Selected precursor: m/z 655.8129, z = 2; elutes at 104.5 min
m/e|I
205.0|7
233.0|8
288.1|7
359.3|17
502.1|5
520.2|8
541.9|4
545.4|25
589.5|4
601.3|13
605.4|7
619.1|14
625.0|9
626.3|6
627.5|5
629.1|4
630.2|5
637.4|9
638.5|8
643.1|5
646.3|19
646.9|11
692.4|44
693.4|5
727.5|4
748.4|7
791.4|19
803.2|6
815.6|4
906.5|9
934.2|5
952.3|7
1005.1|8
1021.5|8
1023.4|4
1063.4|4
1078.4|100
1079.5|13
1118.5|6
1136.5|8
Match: TMGDDVFWAIR
Match confidence: 99%
Other candidates: none
Chemical formula: C59H87N15O17S
Calculated monoisotopic mass: 1309.6125 Da
Precursor mass error: -1.0 ppm
Intensity explained: 76%
Bonds covered: 10 of 10
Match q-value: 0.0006
Organism: Pisum sativum
Fragment assignments: 288.1 = y2 +IR, 359.3 = y3 +A, 545.4 = y4 +W, 692.4 = y5 +F, 791.4 = y6 +V, 906.5 = y7 +D, 1021.5 = y8 +D, 1078.4 = y9 +G, 605.4 = y10++ +M, 233.0 = b2 +TM, 520.2 = b5 +GDD, 619.1 = b6 +V, 952.3 = b8 +FW, 1023.4 = b9 +A, 1136.5 = b10 +I, 502.1 = b5-H2O, 601.3 = b6-H2O, 748.4 = b7-H2O, 1118.5 = b10-H2O, 205.0 = a2, 646.9 = prec-H2O++, 693.4 = y5 13C, 1079.5 = y9 13C

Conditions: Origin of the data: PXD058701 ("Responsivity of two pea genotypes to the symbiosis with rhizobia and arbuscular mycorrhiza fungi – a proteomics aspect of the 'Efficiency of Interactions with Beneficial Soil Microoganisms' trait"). In terms of species, the sample is from Lathyrus oleraceus. Sample conditions: strain: k-3358 (low responsive); material: root; treatment: Rhizobium leguminosarum bv. viciae RCAM 1026 + arbuscular mycorrhizal fungi; time: 4 weeks growth; medium: non-sterile soil. The enzyme used for digestion was trypsin. The fragmentation method was CID, and the measurements were made on LTQ Orbitrap. Expect fragment mass errors of up to 0.5 m/z.